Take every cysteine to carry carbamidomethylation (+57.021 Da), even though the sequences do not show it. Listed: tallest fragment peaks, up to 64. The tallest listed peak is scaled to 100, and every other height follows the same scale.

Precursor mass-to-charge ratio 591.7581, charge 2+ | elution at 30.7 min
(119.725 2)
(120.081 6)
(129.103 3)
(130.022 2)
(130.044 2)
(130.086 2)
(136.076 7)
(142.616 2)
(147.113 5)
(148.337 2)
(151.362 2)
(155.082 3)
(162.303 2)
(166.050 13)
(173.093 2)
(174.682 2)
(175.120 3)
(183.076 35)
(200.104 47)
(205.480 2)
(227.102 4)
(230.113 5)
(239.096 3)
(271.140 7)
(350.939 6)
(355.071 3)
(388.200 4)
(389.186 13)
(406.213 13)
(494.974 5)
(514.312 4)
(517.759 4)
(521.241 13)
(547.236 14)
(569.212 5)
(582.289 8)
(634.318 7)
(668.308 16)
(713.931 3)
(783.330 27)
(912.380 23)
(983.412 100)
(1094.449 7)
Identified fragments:
120.08 → immonium F
129.10 → y1-H2O
130.09 → y1-NH3
147.11 → y1
183.08 → b2-NH3
200.10 → b2
271.14 → b3
388.20 → y3-H2O
389.19 → y3-NH3
406.21 → y3
521.24 → y4
547.24 → y9-H2O++
668.31 → y5
783.33 → y6
912.38 → y7
983.41 → y8
1094.45 → y9-NH3
Possible identities:
- AQAEDFDQMK 99%
PTMs: none | Chemical formula: C49H75N13O19S | Matched intensity: 77% | Bond coverage: 7 of 9 | Protein's organism: Homo sapiens | Residues the ladder does not order: A1-Q2, Q8-M9

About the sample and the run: Biological source: Homo sapiens. Fragmentation technique: HCD.